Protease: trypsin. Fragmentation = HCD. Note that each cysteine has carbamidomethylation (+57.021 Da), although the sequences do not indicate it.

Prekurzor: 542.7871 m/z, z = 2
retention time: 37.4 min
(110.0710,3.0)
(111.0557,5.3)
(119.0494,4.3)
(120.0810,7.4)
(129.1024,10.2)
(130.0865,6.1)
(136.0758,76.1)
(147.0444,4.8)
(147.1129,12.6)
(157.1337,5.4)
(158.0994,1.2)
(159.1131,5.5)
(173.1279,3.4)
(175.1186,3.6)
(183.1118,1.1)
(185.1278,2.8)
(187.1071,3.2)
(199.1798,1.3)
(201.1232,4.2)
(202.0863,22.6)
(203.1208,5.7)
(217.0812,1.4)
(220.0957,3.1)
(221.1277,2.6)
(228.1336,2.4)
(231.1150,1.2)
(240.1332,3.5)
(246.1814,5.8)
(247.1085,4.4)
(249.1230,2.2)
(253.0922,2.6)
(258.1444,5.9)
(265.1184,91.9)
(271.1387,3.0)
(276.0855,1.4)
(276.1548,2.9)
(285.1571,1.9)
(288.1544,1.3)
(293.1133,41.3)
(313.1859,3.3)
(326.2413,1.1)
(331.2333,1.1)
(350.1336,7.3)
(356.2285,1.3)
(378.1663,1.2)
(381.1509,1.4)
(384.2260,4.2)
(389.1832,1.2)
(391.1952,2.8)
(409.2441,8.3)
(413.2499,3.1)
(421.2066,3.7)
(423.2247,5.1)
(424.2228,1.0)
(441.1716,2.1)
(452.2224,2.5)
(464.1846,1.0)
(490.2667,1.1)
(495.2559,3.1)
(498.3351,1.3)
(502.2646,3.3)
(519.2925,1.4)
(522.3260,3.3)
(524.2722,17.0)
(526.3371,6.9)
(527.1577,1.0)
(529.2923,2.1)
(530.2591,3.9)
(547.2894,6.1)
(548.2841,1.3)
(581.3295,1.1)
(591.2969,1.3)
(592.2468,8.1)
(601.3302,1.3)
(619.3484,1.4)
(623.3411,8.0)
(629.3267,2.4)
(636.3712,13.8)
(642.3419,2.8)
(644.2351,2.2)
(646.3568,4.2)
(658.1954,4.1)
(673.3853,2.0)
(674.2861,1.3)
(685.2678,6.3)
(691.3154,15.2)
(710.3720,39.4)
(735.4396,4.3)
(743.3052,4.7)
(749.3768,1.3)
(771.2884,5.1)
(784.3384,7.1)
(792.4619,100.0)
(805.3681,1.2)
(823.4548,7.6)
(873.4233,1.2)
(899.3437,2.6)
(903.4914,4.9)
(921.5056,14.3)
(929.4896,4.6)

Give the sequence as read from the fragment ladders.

The uncharged mass of the precursor at m/z 542.7871 (2+) is 1083.560 Da.

y ions: C-terminus first, starting mass water plus a proton (19.018):
y1 147.1129: +128.0951 = K
y2 246.1814: +99.0685 = V
y3 409.2441: +163.0627 = Y
y4 522.3260: +113.0819 = L/I
y5 636.3712: +114.0452 = N
y6 735.4396: +99.0684 = V
y7 792.4619: +57.0223 = G
y8 921.5056: +129.0437 = a gap consistent with E
Spacing between the final y ion and MH+: 163.06 = Y

b ions: N-terminus first, starting mass one proton (1.007):
b2 293.1133: +292.1060 = maybe E + Y; order not shown
b3 350.1336: +57.0203 = G

So far the sequence reads Y[129.0437]GVNLYVK, with masses in place of the unread parts. L = Leu or Ile.

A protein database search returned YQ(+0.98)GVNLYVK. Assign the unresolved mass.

129.0437 Da is Q(+0.98), whose residues add up to 129.043.
Peptide mass: 1083.560 Da (calculated).

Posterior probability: 99%
Labelled peaks:
147.1129: y1
246.1814: y2
409.2441: y3
522.3260: y4
636.3712: y5
735.4396: y6
792.4619: y7
921.5056: y8
293.1133: b2
350.1336: b3
129.1024: y1-H2O
130.0865: y1-NH3
619.3484: y5-NH3
276.0855: b2-NH3
265.1184: a2
228.1336: int(NL)
271.1387: int(GVN)
384.2260: int(GVNL)
391.1952: int(NLY)
490.2667: int(VNLY)
136.0758: immonium Y